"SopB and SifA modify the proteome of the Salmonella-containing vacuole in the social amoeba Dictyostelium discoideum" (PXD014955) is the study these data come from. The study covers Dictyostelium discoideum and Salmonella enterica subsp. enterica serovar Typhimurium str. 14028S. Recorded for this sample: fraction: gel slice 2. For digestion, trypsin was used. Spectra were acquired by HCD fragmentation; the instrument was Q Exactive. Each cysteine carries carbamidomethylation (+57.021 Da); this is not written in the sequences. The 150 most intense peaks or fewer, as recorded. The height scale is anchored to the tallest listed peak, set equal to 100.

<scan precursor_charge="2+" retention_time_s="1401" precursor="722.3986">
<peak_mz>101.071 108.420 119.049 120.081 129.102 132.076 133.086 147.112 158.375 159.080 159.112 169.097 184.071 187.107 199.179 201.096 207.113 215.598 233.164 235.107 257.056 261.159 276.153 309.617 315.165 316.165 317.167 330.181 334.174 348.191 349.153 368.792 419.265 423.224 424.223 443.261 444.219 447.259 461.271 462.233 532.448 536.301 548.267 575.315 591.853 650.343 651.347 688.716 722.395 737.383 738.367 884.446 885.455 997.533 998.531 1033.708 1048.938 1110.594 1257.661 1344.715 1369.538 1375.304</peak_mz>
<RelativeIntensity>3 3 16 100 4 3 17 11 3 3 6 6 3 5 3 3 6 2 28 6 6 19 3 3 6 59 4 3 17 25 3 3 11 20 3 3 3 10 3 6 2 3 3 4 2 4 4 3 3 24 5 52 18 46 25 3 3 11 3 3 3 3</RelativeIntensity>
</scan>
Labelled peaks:
120.081 imm F
129.102 y1-H2O
147.112 y1
159.112 a2
169.097 b2-H2O
187.107 b2
207.113 int. SF-CO
233.164 int. FI-CO
235.107 int. SF
261.159 int. FI
276.153 y2
315.165 int. SNI
316.165 b3-H2O
317.167 b3-H2O 13C
330.181 int. SFI-H2O
334.174 b3
348.191 int. SFI
419.265 a4
423.224 y3
424.223 y3 13C
447.259 b4
461.271 int. SFIL
462.233 int. LFSN
536.301 y4
650.343 y5
722.395 p^2
737.383 y6
884.446 y7
885.455 y7 13C
997.533 y8
998.531 y8 13C
1344.715 y11
Peptide call: VSFILFSNIFEK - 0.99
Modified residues: none | Formula: C71H106N14O18 | Calculated monoisotopic mass: 1442.7810 Da | Mass error: +1.2 ppm | Share of listed intensity explained: 81% | Cleavages seen: 11 of 11 | From protein: E3 ubiquitin-protein ligase listerin (rnf160, Q555H8) | Measured neutral mass: 1442.783 Da | Order taken from the database: none